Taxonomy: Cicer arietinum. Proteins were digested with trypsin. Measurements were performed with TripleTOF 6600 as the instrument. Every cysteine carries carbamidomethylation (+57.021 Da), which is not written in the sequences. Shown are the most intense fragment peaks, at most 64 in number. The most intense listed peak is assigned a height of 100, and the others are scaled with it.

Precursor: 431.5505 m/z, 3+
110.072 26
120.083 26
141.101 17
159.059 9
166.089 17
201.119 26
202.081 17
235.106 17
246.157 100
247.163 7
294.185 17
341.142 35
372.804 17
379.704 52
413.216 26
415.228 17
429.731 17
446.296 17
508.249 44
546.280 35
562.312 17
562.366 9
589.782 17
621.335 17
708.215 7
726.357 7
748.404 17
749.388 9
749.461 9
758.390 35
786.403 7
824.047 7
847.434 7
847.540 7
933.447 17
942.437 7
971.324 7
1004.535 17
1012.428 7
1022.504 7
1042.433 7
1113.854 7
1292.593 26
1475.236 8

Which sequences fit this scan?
{"NSSFVHIFDAR": 0.99}

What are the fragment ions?
110.07: immonium H; 120.08: immonium F; 202.08: b2; 235.11: int(SF); 246.16: y2; 379.70: y6++; 508.25: y4; 546.28: y9++; 621.34: y5; 758.39: y6; 1004.54: y8

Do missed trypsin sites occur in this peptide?
It has none.